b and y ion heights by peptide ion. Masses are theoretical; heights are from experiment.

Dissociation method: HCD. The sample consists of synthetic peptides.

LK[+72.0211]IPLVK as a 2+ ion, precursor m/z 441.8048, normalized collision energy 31
• {"mz": 147.113, "i": 67} y1
• {"mz": 246.181, "i": 36} y2
• {"mz": 285.205, "i": 1} y5++
• {"mz": 314.207, "i": 100} b2
• {"mz": 359.265, "i": 5} y3
• {"mz": 385.263, "i": 14} y6++
• {"mz": 427.292, "i": 33} b3
• {"mz": 456.318, "i": 94} y4
• {"mz": 524.344, "i": 9} b4
• {"mz": 569.402, "i": 94} y5
• {"mz": 637.428, "i": 10} b5
• {"mz": 736.497, "i": 3} b6
• {"mz": 769.518, "i": 55} y6

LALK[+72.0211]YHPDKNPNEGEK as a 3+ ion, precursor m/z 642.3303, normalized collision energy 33
• {"mz": 147.113, "i": 35} y1
• {"mz": 185.128, "i": 82} b2
• {"mz": 298.213, "i": 7} b3
• {"mz": 333.177, "i": 37} y3
• {"mz": 498.329, "i": 10} b4
• {"mz": 564.270, "i": 22} y10++
• {"mz": 576.262, "i": 61} y5
• {"mz": 632.799, "i": 16} y11++
• {"mz": 673.315, "i": 41} y6
• {"mz": 714.331, "i": 26} y12++
• {"mz": 732.386, "i": 14} b12++
• {"mz": 787.358, "i": 10} y7
• {"mz": 814.389, "i": 54} y13++
• {"mz": 870.931, "i": 100} y14++
• {"mz": 906.450, "i": 68} y15++
• {"mz": 915.453, "i": 15} y8
• {"mz": 1127.533, "i": 97} y10
• {"mz": 1264.592, "i": 9} y11

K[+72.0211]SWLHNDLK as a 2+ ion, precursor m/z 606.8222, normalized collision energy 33
• {"mz": 147.113, "i": 96} y1
• {"mz": 260.197, "i": 100} y2
• {"mz": 288.155, "i": 43} b2
• {"mz": 370.208, "i": 2} y6++
• {"mz": 375.224, "i": 9} y3
• {"mz": 419.714, "i": 3} b6++
• {"mz": 463.248, "i": 10} y7++
• {"mz": 474.235, "i": 59} b3
• {"mz": 477.227, "i": 30} b7++
• {"mz": 489.267, "i": 44} y4
• {"mz": 506.764, "i": 8} y8++
• {"mz": 587.319, "i": 8} b4
• {"mz": 626.326, "i": 96} y5
• {"mz": 724.378, "i": 18} b5
• {"mz": 739.410, "i": 54} y6
• {"mz": 838.421, "i": 15} b6
• {"mz": 925.489, "i": 65} y7
• {"mz": 953.448, "i": 94} b7
• {"mz": 1012.521, "i": 67} y8
• {"mz": 1066.532, "i": 18} b8

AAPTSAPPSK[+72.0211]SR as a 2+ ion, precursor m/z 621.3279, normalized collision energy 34
• {"mz": 143.081, "i": 3} b2
• {"mz": 175.119, "i": 25} y1
• {"mz": 240.134, "i": 2} b3
• {"mz": 262.151, "i": 1} y2
• {"mz": 341.182, "i": 1} b4
• {"mz": 372.206, "i": 20} y6++
• {"mz": 428.214, "i": 3} b5
• {"mz": 499.251, "i": 2} b6
• {"mz": 550.291, "i": 8} y10++
• {"mz": 646.352, "i": 11} y5
• {"mz": 743.405, "i": 100} y6
• {"mz": 814.442, "i": 14} y7
• {"mz": 901.474, "i": 27} y8
• {"mz": 1002.521, "i": 14} y9
• {"mz": 1099.574, "i": 5} y10

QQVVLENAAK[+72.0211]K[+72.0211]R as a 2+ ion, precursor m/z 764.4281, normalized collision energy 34
• {"mz": 175.119, "i": 25} y1
• {"mz": 257.124, "i": 29} b2
• {"mz": 356.193, "i": 18} b3
• {"mz": 375.235, "i": 10} y2
• {"mz": 455.261, "i": 7} b4
• {"mz": 575.351, "i": 11} y3
• {"mz": 646.388, "i": 21} y4
• {"mz": 717.425, "i": 19} y5
• {"mz": 831.468, "i": 51} y6
• {"mz": 960.511, "i": 73} y7
• {"mz": 1073.595, "i": 100} y8
• {"mz": 1172.663, "i": 70} y9
• {"mz": 1271.732, "i": 57} y10
• {"mz": 1399.790, "i": 3} y11

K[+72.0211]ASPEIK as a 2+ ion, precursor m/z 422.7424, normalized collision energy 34
• {"mz": 147.113, "i": 100} y1
• {"mz": 260.197, "i": 79} y2
• {"mz": 272.160, "i": 2} b2
• {"mz": 359.193, "i": 51} b3
• {"mz": 389.239, "i": 7} y3
• {"mz": 456.245, "i": 9} b4
• {"mz": 486.292, "i": 97} y4
• {"mz": 585.288, "i": 14} b5
• {"mz": 644.361, "i": 67} y6

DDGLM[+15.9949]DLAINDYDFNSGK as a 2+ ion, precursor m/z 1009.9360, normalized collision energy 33
• {"mz": 147.113, "i": 33} y1
• {"mz": 204.134, "i": 18} y2
• {"mz": 231.061, "i": 31} b2
• {"mz": 288.083, "i": 64} b3
• {"mz": 291.166, "i": 36} y3
• {"mz": 405.209, "i": 52} y4
• {"mz": 548.202, "i": 14} b5
• {"mz": 552.278, "i": 55} y5
• {"mz": 663.229, "i": 22} b6
• {"mz": 667.305, "i": 48} y6
• {"mz": 830.368, "i": 37} y7
• {"mz": 847.350, "i": 17} b8
• {"mz": 945.395, "i": 22} y8
• {"mz": 1059.438, "i": 51} y9
• {"mz": 1172.522, "i": 80} y10
• {"mz": 1243.559, "i": 100} y11
• {"mz": 1356.643, "i": 16} y12
• {"mz": 1471.670, "i": 21} y13

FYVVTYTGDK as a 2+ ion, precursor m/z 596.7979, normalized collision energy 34
• {"mz": 147.113, "i": 27} y1
• {"mz": 262.140, "i": 7} y2
• {"mz": 311.139, "i": 79} b2
• {"mz": 319.161, "i": 23} y3
• {"mz": 410.207, "i": 17} b3
• {"mz": 420.209, "i": 50} y4
• {"mz": 583.272, "i": 30} y5
• {"mz": 684.320, "i": 80} y6
• {"mz": 783.388, "i": 89} y7
• {"mz": 882.457, "i": 100} y8
• {"mz": 1045.520, "i": 15} y9

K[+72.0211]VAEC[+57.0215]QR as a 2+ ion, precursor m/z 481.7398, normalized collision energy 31
• {"mz": 175.119, "i": 62} y1
• {"mz": 300.192, "i": 100} b2
• {"mz": 303.178, "i": 24} y2
• {"mz": 371.229, "i": 45} b3
• {"mz": 500.271, "i": 3} b4
• {"mz": 762.356, "i": 1} y6